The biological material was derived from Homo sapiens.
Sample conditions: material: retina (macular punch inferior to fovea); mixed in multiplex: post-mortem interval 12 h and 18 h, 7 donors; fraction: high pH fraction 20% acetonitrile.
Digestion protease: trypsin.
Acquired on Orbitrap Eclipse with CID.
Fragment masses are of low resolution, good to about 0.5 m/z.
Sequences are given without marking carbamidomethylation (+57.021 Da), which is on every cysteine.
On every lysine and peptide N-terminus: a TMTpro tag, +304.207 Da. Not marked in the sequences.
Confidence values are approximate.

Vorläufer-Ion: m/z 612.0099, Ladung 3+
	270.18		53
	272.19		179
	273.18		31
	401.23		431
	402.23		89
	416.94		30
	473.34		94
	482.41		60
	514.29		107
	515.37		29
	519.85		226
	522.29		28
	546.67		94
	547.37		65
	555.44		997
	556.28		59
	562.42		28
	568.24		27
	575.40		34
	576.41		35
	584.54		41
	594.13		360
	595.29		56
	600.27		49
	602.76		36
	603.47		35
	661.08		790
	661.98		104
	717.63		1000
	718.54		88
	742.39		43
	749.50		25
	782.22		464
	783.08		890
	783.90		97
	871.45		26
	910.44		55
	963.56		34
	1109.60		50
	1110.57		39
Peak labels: 717.63 -> b10^2 | 661.08 -> b9^2 | 782.22 -> b11^2 | 401.23 -> y3 | 594.13 -> y10^2 | 272.19 -> y2 | 514.29 -> y4 | 546.67 -> b7^2 | 473.34 -> b6-18^2 | 402.23 -> y3 13C | 482.41 -> b6^2 | 742.39 -> y6 | 963.56 -> b6 | 515.37 -> y4 13C | 871.45 -> y7 | 749.50 -> b4
Hits:
1. TELTTLEEVLEPR (90%)
Mods: only the fixed ones | Elemental formula: C74[13C]7H137N17[15N]2O28 | Precursor error: +1.2 ppm | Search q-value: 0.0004 | Source protein: Protein tweety homolog 1 (TTYH1, Q9H313) | Protein's organism: Homo sapiens | Measured neutral mass: 1833.008 Da | Stretches of unproven order: T1-L3, T5-L6, E8-V9, P12-R13